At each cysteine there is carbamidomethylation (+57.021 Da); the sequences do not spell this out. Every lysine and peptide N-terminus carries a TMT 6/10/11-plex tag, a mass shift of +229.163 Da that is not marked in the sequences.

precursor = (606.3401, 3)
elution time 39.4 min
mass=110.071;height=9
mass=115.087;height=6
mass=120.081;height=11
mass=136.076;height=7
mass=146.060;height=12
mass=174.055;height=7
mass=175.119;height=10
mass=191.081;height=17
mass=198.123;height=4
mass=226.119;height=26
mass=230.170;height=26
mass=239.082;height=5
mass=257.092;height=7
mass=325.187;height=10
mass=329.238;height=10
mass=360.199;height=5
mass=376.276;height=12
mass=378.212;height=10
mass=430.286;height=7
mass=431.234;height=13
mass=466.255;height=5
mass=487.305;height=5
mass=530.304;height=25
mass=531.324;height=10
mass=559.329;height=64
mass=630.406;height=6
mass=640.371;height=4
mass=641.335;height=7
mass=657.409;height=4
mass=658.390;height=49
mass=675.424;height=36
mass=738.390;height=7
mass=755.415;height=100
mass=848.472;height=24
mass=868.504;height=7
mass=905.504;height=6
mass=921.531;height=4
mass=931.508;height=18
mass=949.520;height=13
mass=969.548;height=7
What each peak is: y1 at 175.12, PQ-CO internal at 198.12, PQ internal at 226.12, intact tag at 230.17, PQV internal at 325.19, b1 at 329.24, y3 at 360.20, y7 2+ at 378.21, b2 at 430.29, y4 at 431.23, y5 at 530.30, b3 at 559.33, y6-NH3 at 641.34, y7-NH3 at 738.39, y7 at 755.42, b5 at 848.47, y8 at 868.50, b6-H2O at 931.51, b6 at 949.52, y9 at 969.55
Assignment: VTEVW[Trp->Kynurenin]TLPQVAGQR
Certainty: good
Not ruled out: none in contention
Mods: oxidation to kynurenine on W5
Monoisotopic mass: 1816.0046 Da
Intensity explained: 64%
Protein: Retinol-binding protein 3 (RBP3, P10745)
Order not fixed by the main ion series: V4-W5, P8-Q9, G12-Q13

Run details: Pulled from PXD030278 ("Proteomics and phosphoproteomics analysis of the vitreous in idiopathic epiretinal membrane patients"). Organism(s): Homo sapiens. Sample conditions: material: vitreous humor. Digest: trypsin. Data were collected with HCD fragmentation on Orbitrap Exploris 480.